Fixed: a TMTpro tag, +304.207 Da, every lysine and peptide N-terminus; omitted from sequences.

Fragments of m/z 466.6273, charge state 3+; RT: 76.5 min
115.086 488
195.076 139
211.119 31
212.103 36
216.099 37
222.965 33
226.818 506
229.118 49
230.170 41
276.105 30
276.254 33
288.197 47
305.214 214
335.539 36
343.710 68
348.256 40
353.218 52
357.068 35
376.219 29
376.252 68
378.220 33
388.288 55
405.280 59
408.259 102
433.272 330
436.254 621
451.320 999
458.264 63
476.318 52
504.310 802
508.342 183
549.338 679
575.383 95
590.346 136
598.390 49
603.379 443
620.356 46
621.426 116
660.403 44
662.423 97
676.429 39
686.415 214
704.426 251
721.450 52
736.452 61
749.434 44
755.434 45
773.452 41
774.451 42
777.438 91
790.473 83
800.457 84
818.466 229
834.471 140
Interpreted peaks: y1 451.320, y3 621.426, y4 736.452, b1 436.254, b2 549.338, b3 662.423, b5 834.471, a1 408.259, cleaved tag 305.214
Match: MIIDGLK, very high, 98%
Theoretical neutral mass: 1396.8609 Da
Mass error: -0.6 ppm
Matched intensity: 36%
Backbone bonds with an ion: 6 of 6
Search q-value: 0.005
Source protein: KAP NTPase domain-containing protein (Bd0194, Q6MR98)
Protein positions: 509-515
Organism: Bdellovibrio bacteriovorus
Observed mass: 1396.860 Da
Residues the ladder does not order: none

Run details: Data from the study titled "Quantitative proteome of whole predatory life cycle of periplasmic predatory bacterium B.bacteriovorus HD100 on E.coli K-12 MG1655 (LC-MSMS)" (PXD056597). Organism: Bdellovibrio bacteriovorus HD100. Sample details: strain: HD100 and K-12 MG1655; material: cell pellet; genotype: wild type; medium: Ca/HEPES buffer. Protein digestion was performed with trypsin. Mass spectrometer: Orbitrap Fusion Lumos.